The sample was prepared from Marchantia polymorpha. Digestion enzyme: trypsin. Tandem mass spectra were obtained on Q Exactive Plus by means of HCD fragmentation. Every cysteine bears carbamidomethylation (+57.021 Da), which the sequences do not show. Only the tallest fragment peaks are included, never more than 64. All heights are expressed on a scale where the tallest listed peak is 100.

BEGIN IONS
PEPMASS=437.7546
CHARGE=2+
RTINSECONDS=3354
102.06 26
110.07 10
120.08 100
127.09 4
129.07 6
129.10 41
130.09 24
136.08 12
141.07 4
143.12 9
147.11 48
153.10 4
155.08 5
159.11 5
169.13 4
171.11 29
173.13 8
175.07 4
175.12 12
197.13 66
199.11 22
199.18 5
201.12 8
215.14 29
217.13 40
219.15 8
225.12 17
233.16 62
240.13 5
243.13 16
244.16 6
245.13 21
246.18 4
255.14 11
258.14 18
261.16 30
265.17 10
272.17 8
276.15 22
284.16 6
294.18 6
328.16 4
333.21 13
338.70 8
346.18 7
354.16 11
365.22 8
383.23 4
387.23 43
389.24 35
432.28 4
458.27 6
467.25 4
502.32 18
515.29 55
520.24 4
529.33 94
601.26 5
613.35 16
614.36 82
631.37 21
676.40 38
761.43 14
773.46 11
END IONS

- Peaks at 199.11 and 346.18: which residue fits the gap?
  Gap 147.07: phenylalanine (F), residue mass 147.07.

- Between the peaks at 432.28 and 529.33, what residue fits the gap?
  The peaks are 97.05 apart, matching proline (P) with residue mass 97.05.

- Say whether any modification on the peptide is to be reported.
  Modifications to report: none.

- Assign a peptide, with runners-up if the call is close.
  TPFPVSVK (99%)

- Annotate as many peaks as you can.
  120.08 imm(F)
529.33 y5
147.11 y1
387.23 y7++
129.10 y1-H2O
676.40 y6
171.11 a2
130.09 y1-NH3
199.11 b2
333.21 y3
773.46 y7
265.17 y5++
338.70 y6++
346.18 b3
284.16 int. PVS
328.16 b3-H2O
246.18 y2
383.23 int. PVSV
432.28 y4

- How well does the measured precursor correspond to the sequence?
  Using the theoretical m/z of 437.7553, one obtains an error of -1.5 ppm.

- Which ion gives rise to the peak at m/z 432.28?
  At m/z 432.28: y4, corresponding to the last 4 residues (VSVK), charge 1+.

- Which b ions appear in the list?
  b2 and b3.

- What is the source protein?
  Uncharacterized protein (AXG93_1923s1370, A0A176VE42), residues 257 to 264; the same sequence is also encoded elsewhere (other genes: 1).